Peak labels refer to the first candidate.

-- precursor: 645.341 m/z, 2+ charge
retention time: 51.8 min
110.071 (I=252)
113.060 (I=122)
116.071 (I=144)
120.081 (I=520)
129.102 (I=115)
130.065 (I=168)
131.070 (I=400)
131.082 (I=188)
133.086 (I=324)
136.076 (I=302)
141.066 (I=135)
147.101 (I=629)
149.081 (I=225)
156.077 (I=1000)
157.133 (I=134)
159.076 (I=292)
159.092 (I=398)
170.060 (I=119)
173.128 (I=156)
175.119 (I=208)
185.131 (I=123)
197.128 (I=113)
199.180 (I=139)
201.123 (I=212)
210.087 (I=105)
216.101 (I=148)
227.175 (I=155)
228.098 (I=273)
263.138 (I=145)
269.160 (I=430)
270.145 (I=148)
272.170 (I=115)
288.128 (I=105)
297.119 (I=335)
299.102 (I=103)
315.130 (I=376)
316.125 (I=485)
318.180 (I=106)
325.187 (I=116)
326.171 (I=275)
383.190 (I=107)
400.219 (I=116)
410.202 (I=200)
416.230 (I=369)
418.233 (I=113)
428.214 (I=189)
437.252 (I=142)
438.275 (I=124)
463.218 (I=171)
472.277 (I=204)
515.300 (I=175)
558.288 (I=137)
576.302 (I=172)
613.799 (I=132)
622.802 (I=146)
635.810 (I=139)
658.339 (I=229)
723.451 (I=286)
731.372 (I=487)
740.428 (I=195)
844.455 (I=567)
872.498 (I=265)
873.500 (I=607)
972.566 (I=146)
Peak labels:
156.077 → y1 +H
269.160 → y2 +L
416.230 → y3 +F
515.300 → y4 +V
731.372 → y6 +SE
844.455 → y7 +L
159.076 → b2 +GT
141.066 → b2-H2O
228.098 → b3-H2O
315.130 → b4-H2O
428.214 → b5-H2O
131.082 → a2
463.218 → int. SEVF
110.071 → imm(H)
120.081 → imm(F)
Leading candidate: GTSSILSEVFLH
Reliability: very strong
Alternatives: nothing close
Chemical formula: C58H92N14O19
Matched intensity: 36%

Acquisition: Source organism: Arabidopsis thaliana. Experimental condition: material: anthers; time: flower stage 12-15; genotype: QQS overexpression (35S:QQS-GFP); extract: anti-GFP immunoprecipitation. Peptides were generated by digestion with trypsin. Fragment spectra were generated by HCD and measured on LTQ.